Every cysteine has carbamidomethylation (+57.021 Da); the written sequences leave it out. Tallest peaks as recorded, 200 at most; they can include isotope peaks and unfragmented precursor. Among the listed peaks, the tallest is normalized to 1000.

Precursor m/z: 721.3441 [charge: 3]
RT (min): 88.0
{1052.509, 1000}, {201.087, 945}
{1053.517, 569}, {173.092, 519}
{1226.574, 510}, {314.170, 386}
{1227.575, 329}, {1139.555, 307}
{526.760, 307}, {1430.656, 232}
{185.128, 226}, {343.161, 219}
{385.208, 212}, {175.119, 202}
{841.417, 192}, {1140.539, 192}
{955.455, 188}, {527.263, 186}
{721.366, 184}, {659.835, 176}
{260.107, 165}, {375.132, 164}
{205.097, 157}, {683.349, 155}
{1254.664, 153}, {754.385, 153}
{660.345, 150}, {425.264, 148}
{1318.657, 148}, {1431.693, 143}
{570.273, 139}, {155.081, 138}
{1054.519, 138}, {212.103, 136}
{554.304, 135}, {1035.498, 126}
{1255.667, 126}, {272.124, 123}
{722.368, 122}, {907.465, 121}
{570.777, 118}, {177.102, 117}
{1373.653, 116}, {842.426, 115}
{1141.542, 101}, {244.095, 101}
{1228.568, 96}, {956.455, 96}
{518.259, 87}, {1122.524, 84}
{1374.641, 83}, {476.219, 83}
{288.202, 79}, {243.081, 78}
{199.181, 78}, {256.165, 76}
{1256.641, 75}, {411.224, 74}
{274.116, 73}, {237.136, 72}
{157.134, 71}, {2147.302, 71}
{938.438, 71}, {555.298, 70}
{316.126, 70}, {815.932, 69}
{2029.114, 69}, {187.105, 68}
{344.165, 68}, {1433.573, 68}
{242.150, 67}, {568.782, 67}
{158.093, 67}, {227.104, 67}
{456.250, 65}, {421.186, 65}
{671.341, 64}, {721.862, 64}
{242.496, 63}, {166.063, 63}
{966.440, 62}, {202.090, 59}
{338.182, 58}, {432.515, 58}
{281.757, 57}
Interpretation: AEIAAEFGFSSPNSAEEHLR
Estimated confidence: 0.99
Runners-up: none close
Modified residues: none
Formula: C94H140N26O33
Monoisotopic mass: 2161.0076 Da
Precursor mass error: +1.3 ppm
Explained intensity: 67%
Backbone bonds with an ion: 17 of 19
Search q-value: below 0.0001
Protein: LexA repressor (lexA, Q1LLW6)
Location: 29-48
Species: Cupriavidus metallidurans
Residues whose order the peaks leave open: A1-E2, E6-F7
Fragment assignments:
y1	175.12
y2	288.20
y3	425.26
y4	554.30
y5	683.35
y6	754.39
y7	841.42
y8	955.46
y9	1052.51
y9^2+	526.76
y10	1139.56
y10^2+	570.27
y11	1226.57
y12	1373.65
y13	1430.66
b2	201.09
b3	314.17
b4	385.21
b5	456.25
y1-17	158.09
y8-17	938.44
y9-17	1035.50
y10-17	1122.52
a2	173.09
int(IA-28)	157.13
int(FG-28)	177.10
int(IA)	185.13
int(FG)	205.10
int(PN)	212.10
int(IAA)	256.17
int(AAE)	272.12
b2 13C	202.09
y9^2+ 13C	527.26
y10^2+ 13C	570.78
y7 13C	842.43
y8 13C	956.46
y9 13C	1053.52
y9 13C2	1054.52
y11 13C	1227.58
y11 13C2	1228.57

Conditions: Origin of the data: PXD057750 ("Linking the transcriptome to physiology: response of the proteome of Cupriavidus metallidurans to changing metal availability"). organism=Cupriavidus metallidurans CH34. Recorded for this sample: medium: Tris-buffered mineral salt medium with sodium gluconate. The protease used was trypsin. Instrument and fragmentation method: Orbitrap Exploris 480, HCD.